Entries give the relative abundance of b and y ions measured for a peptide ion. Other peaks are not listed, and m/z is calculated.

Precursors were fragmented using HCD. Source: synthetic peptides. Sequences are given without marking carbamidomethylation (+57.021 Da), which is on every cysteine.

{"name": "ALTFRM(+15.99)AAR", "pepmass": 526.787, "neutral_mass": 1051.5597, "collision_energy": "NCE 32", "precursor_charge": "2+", "msms": [[175.119,100,"y1"],[185.128,49,"b2"],[246.156,9,"y2"],[286.176,14,"b3"],[317.193,14,"y3"],[434.727,7,"y7^2+"],[464.229,8,"y4"],[589.346,9,"b5"],[620.330,4,"y5"],[807.418,7,"b7"],[868.446,3,"y7"],[878.455,25,"b8"]]}

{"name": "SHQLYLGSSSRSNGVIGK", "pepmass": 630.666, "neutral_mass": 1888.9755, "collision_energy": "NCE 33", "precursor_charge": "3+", "msms": [[147.113,25,"y1"],[159.113,1,"y3^2+"],[204.134,47,"y2"],[225.098,100,"b2"],[317.218,20,"y3"],[353.157,34,"b3"],[466.241,14,"b4"],[574.805,10,"y12^2+"],[608.807,3,"b11^2+"],[629.304,10,"b5"],[712.878,13,"y14^2+"],[737.855,16,"b14^2+"],[742.388,4,"b6"],[769.420,14,"y15^2+"],[787.390,6,"b15^2+"],[833.450,13,"y16^2+"],[1004.548,3,"y10"],[1091.580,3,"y11"],[1148.602,14,"y12"],[1261.686,7,"y13"]]}

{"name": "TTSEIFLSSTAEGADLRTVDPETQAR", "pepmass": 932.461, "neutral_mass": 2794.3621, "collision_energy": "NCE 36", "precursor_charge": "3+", "msms": [[175.119,9,"y1"],[203.103,7,"b2"],[419.177,9,"b4"],[475.262,7,"y4"],[532.261,2,"b5"],[643.347,35,"y11^2+"],[701.358,100,"y6"],[764.889,15,"y14^2+"],[829.411,2,"y15^2+"],[864.929,4,"y16^2+"],[915.453,6,"y8"],[958.969,7,"y18^2+"],[1002.485,26,"y19^2+"],[1016.501,5,"y9"],[1059.027,15,"y20^2+"],[1132.561,26,"y21^2+"],[1189.103,7,"y22^2+"],[1297.141,2,"y24^2+"]]}

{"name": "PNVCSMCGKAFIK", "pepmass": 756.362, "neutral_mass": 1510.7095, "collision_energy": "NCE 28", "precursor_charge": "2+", "msms": [[147.113,25,"y1"],[212.103,100,"b2"],[260.197,21,"y2"],[311.171,53,"b3"],[407.265,17,"y3"],[471.202,18,"b4"],[478.302,19,"y4"],[553.233,12,"b10^2+"],[558.234,6,"b5"],[601.280,13,"y10^2+"],[626.767,17,"b11^2+"],[650.814,28,"y11^2+"],[663.419,13,"y6"],[683.309,9,"b12^2+"],[689.275,7,"b6"],[707.836,40,"y12^2+"],[823.449,21,"y7"],[849.305,7,"b7"],[954.490,18,"y8"],[1034.422,12,"b9"],[1041.522,49,"y9"],[1105.459,11,"b10"],[1201.553,85,"y10"],[1252.527,19,"b11"],[1300.621,40,"y11"],[1365.611,14,"b12"],[1414.664,9,"y12"]]}

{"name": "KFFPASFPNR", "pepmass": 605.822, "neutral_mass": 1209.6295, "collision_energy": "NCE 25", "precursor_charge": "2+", "msms": [[175.119,3,"y1"],[276.171,10,"b2"],[386.215,4,"y3"],[394.706,11,"y7^2+"],[423.239,30,"b3"],[468.240,25,"y8^2+"],[533.283,3,"y4"],[591.329,2,"b5"],[620.315,5,"y5"],[678.361,2,"b6"],[691.352,6,"y6"],[788.405,100,"y7"],[825.429,2,"b7"],[935.473,50,"y8"],[1036.525,2,"b9"],[1082.542,37,"y9"]]}